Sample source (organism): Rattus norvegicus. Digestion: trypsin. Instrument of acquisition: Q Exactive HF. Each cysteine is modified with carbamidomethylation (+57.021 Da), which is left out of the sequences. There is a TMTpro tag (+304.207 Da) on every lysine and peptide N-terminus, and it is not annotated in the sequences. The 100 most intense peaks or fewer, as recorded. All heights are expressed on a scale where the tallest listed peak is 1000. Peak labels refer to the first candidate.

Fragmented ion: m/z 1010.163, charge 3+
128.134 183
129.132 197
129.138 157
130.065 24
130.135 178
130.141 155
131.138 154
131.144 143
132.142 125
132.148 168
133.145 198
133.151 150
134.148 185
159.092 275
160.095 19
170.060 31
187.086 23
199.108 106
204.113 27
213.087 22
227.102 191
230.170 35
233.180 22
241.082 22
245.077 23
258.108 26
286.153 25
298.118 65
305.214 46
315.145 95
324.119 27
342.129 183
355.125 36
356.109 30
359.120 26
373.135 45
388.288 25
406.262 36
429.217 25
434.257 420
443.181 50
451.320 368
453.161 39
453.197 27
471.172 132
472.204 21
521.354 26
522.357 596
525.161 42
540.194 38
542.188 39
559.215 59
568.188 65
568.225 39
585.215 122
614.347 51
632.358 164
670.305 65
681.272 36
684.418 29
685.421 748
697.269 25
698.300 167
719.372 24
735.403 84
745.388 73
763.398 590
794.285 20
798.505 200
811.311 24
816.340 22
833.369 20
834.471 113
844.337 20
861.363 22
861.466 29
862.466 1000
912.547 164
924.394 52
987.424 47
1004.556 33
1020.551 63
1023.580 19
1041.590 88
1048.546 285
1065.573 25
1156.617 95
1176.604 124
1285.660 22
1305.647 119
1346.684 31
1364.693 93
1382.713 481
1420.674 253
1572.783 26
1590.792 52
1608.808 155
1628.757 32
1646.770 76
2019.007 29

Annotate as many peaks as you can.
451.32 y1 +K, 522.36 y2 +A, 685.42 y3 +Y, 798.51 y4 +L, 912.55 y5 +N, 1041.59 y6 +E, 1156.62 y7 +D, 1285.66 y8 +E, 1382.71 y9 +P, 1608.81 y11 +PE, 434.26 b1 +E, 632.36 b3 +PT, 763.40 b4 +M, 862.47 b5 +V, 1048.55 b6 +W, 1176.60 b7 +Q, 1305.65 b8 +E, 1420.67 b9 +D, 1646.77 b11 +PE, 1023.58 y6-18, 1364.69 y9-18, 1590.79 y11-18, 614.35 b3-18, 745.39 b4-18, 1628.76 b11-18, 406.26 a1, 735.40 a4, 834.47 a5, 1020.55 a6, 199.11 int(PT), 213.09 int(DP), 227.10 int(PE), 245.08 int(ED), 258.11 int(QE), 286.15 int(VW), 315.15 int(WQ), 324.12 int(EDP-18), 342.13 int(EDP), 355.13 int(QED-18), 359.12 int(DEN), 373.14 int(QED), 429.22 int(PTMV), 453.20 int(PEPE), 471.17 int(EDPE), 472.20 int(DENL), 559.22 int(WQED), 568.23 int(PEPED), 585.22 int(PEDEN), 697.27 int(PEPEDE), 698.30 int(PEDENL), 159.09 immonium W, 305.21 tag ion, 128.13 tag reporter, 129.13 tag reporter, 129.14 tag reporter, 130.14 tag reporter, 130.14 tag reporter, 131.14 tag reporter, 131.14 tag reporter, 132.14 tag reporter, 132.15 tag reporter, 133.15 tag reporter, 133.15 tag reporter, 134.15 tag reporter, 160.10 immonium W 13C

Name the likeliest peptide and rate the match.
EPTMVWQEDPEPEDENLYAK
ID confidence: almost certain

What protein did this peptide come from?
NADH dehydrogenase [ubiquinone] 1 beta subcomplex subunit 11, mitochondrial (Ndufb11, A6JZT7), residues 48 to 67.

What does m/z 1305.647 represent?
m/z 1305.647: b8, the first 8 residues (EPTMVWQE), charge 1+.

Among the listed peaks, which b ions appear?
b1, b3, b4, b5, b6, b7, b8, b9 and b11.